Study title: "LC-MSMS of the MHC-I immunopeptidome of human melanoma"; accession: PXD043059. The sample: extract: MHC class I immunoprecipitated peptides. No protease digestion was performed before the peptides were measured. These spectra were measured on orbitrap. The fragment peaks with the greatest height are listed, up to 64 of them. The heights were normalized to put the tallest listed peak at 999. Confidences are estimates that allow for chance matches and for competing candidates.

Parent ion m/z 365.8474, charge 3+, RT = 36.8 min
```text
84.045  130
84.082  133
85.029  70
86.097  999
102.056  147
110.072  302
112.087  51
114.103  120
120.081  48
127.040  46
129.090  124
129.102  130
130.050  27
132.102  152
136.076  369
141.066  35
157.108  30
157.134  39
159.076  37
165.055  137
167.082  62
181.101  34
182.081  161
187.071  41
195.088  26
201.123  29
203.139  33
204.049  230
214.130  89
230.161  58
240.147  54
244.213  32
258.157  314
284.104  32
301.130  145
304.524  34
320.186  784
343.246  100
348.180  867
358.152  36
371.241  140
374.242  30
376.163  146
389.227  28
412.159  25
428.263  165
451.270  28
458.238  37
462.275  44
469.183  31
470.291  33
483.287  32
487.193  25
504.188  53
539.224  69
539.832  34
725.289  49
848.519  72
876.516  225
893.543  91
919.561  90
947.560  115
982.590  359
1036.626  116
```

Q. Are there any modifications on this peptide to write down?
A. No, none.

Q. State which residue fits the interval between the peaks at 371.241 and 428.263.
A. They sit 57.022 apart, and that matches glycine (G) (residue mass 57.021).

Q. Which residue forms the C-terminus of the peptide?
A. Tyrosine (Y).

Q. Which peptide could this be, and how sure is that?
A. RTLGEYHGY, probability 99%

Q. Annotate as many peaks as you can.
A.
immonium E-H2O 84.045
immonium L/I 86.097
immonium E 102.056
immonium H 110.072
immonium R-NH3 112.087
immonium Y 136.076
y1 182.081
a2 230.161
b2-H2O 240.147
b2 258.157
a3 343.246
y3-H2O 358.152
b3 371.241
y3 376.163
b4 428.263
internal GEYH 487.193
y4 539.224
y6 725.289

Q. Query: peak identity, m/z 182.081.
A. m/z: 182.081 | Ion: y1 | Description: the last residue (Y), charge 1+

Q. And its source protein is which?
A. Peroxidasin homolog (PXDN, Q92626), residues 1045 to 1053.

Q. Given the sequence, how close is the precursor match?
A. By calculation the m/z is 365.8454, which means an error of +5.3 ppm.